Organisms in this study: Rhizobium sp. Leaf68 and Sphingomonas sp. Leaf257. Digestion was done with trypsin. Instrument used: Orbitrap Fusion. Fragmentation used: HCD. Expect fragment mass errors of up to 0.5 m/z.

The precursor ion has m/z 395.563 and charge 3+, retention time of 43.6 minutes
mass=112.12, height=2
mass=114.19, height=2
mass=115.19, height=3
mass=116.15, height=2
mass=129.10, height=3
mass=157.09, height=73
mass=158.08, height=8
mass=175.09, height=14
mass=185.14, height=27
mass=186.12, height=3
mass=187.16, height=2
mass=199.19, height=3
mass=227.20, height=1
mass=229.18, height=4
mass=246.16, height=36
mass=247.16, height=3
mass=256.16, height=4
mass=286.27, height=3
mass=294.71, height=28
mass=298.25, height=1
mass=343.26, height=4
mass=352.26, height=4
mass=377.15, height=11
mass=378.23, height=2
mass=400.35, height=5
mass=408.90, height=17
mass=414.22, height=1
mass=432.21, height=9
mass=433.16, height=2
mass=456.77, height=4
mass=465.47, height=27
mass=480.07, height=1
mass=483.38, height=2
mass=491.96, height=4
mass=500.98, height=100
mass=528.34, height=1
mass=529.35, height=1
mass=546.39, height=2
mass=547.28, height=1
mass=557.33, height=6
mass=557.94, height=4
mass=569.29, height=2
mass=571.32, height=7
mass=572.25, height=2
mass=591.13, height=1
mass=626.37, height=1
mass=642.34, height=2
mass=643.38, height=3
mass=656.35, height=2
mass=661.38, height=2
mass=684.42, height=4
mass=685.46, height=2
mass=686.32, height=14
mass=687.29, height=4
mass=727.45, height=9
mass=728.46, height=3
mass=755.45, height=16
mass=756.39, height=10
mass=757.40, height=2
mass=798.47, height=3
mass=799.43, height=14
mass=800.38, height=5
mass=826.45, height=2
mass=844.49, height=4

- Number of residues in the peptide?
  It contains 11 residues.

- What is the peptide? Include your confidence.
  * ALALLDRGEAR: 0.99

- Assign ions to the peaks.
  500.98 [y9++], 157.09 [a2+ or y1-H2O+], 246.16 [y2+], 294.71 [y5++], 185.14 [b2+], 465.47 [y8++], 408.90 [y7++], 175.09 [y1+], 799.43 [y7-NH3+], 686.32 [y6-NH3+], 377.15 [b7++], 432.21 [y4+], 571.32 [y5-NH3+], 557.33 [y10++], 800.38 [y7-NH3+ M+1], 256.16 [b3+], 687.29 [y6-NH3+ M+1], 572.25 [y5-NH3+ M+1], 433.16 [y4+ M+1]

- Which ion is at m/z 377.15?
  m/z 377.15 is assigned as b7++, that is, the first 7 residues (ALALLDR), charge 2+.

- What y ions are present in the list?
  y1, y2, y4, y5, y7, y8, y9 and y10.

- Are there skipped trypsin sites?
  1 altogether: after R7.